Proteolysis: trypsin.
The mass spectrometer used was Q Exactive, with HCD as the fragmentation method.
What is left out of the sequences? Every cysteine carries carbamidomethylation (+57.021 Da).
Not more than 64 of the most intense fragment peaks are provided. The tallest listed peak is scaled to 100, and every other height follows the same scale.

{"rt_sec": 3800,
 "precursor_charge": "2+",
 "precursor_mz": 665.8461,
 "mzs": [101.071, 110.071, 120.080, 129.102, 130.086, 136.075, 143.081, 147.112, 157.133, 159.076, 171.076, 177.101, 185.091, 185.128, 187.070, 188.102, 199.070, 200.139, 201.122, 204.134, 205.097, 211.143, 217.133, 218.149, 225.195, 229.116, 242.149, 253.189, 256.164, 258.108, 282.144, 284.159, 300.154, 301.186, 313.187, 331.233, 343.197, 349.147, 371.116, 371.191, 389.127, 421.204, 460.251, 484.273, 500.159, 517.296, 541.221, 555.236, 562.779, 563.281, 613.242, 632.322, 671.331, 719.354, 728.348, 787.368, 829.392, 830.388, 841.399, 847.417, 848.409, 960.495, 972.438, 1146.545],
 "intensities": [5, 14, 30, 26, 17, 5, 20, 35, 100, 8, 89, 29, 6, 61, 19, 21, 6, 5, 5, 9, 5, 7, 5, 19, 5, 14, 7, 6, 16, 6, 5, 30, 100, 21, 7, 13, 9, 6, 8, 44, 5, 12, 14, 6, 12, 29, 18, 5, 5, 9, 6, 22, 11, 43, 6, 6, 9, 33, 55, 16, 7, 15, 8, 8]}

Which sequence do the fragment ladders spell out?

The precursor has m/z 665.8461 and charge 2+, which gives a neutral mass of 1329.678 Da.

y series, C-terminal residue first, counted from water plus a proton (19.018):
y1 147.112: +128.094 = K
y2 218.149: +71.037 = A
y3 331.233: +113.084 = L/I
y? 517.296: +186.063 = a gap that may be W, or A + D, or E + G (this step gives no order)
y? 632.322: +115.026 = a mass that would fit D
y? 719.354: +87.032 = S
y? 847.417: +128.063 = Q
y? 960.495: +113.078 = L/I
MH+ - last y ion: 370.19 = residues left unassigned

b ions in order from the N-terminus, measured from a proton (1.007):
b2 185.128: +184.121 = a gap that may be A + L/I (this step gives no order)
b3 300.154: +115.026 = D
b4 371.191: +71.037 = A
b5 484.273: +113.082 = L/I

Together the steps give [184.121]DALQS[115.026][186.063]LAK, with each open stretch written as its mass. Any L could be I.

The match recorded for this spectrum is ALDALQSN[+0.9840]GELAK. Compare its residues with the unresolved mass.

AL weighs 184.121, for the gap of 184.121.
N[+0.9840] weighs 115.027, for the gap of 115.026.
GE weighs 186.064, for the gap of 186.063.
Calculated mass 1329.678 Da; observed 1329.678 Da.

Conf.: 0.99
Fragment ions: 147.112 y1; 218.149 y2; 331.233 y3; 517.296 y5; 632.322 y6; 719.354 y7; 847.417 y8; 960.495 y9; 185.128 b2; 300.154 b3; 371.191 b4; 484.273 b5; 129.102 y1-H2O; 130.086 y1-NH3; 200.139 y2-H2O; 201.122 y2-NH3; 830.388 y8-NH3; 282.144 b3-H2O; 157.133 a2; 343.197 a4; 159.076 int. DA-CO; 187.070 int. DA; 229.116 int. LD; 242.149 int. LQ; 313.187 int. ALQ; 389.127 int. SN[+0.9840]GE; 101.071 imm(Q)